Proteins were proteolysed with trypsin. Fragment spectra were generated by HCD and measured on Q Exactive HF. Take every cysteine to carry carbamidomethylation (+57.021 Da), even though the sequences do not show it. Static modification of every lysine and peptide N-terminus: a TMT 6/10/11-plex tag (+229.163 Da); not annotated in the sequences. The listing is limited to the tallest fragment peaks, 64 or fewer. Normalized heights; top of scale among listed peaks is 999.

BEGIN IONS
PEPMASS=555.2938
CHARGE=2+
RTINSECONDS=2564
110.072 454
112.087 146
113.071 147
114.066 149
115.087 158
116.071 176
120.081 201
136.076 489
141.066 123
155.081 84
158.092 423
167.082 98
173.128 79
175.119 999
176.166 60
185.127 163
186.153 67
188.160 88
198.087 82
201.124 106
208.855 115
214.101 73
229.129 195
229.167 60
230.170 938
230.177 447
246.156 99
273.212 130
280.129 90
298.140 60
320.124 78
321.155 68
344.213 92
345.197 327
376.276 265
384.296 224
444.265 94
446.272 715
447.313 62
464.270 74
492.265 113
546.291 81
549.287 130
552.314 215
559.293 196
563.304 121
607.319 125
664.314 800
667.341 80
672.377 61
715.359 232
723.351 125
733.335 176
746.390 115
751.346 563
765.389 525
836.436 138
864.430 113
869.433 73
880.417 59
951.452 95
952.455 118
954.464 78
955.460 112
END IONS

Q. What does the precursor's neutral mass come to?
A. Computed: 1108.573 Da. Method: (m/z − 1.00728) × 2.

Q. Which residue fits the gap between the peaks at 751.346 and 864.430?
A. A gap of 113.084 fits leucine or isoleucine (L/I), residue mass 113.084.

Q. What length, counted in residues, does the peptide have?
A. The peptide has 8 residues.

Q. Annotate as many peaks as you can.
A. 112.087 (imm. R-NH3) | 120.081 (imm. F) | 158.092 (y1-NH3) | 173.128 (SL-CO internal) | 175.119 (y1) | 185.127 (LA internal) | 201.124 (SL internal) | 229.129 (y2-NH3) | 230.170 (whole tag) | 246.156 (y2) | 320.124 (FGD internal) | 345.197 (b1) | 446.272 (y4) | 464.270 (a2) | 492.265 (b2) | 546.291 (p-H2O^2) | 549.287 (b3) | 664.314 (b4) | 723.351 (a5) | 733.335 (b5-H2O) | 751.346 (b5) | 765.389 (y7) | 836.436 (a6) | 864.430 (b6)

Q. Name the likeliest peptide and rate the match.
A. DFGDSLAR, firm, 99%

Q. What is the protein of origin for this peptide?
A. Intermembrane lipid transfer protein VPS13C (VPS13C, Q709C8), residues 3512 to 3519.

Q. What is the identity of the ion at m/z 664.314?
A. Peak at m/z 664.314, assigned b4: the first 4 residues (DFGD), charge 1+.

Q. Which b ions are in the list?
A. b1, b2, b3, b4, b5 and b6.